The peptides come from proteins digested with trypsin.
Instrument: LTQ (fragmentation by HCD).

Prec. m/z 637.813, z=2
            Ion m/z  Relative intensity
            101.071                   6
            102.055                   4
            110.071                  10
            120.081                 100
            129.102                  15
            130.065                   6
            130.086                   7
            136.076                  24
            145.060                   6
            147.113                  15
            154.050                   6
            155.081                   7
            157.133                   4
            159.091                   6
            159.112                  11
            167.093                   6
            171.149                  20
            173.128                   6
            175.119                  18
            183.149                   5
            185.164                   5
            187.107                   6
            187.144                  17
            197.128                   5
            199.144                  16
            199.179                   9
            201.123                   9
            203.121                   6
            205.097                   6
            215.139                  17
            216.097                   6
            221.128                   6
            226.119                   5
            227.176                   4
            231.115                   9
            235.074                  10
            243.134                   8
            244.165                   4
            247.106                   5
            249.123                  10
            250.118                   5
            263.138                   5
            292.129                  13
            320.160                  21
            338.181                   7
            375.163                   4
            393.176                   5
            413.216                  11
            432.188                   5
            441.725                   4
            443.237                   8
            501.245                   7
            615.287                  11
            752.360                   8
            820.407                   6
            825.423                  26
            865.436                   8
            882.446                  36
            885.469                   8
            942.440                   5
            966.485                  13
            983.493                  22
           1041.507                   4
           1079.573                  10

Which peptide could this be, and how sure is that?
SGFTGPLNYYR
Confidence in the match: firm

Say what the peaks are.
m/z 120.081: immonium F
m/z 136.076: immonium Y
m/z 145.060: b2
m/z 155.081: GP internal
m/z 175.119: y1
m/z 205.097: GF internal
m/z 221.128: FT-CO internal
m/z 249.123: FT internal
m/z 292.129: b3
m/z 338.181: y2
m/z 375.163: b4-H2O
m/z 393.176: b4
m/z 413.216: y6^2+
m/z 432.188: b5-H2O
m/z 441.725: y7^2+
m/z 501.245: y3
m/z 615.287: y4
m/z 825.423: y6
m/z 882.446: y7
m/z 983.493: y8

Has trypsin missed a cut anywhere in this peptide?
Zero missed sites.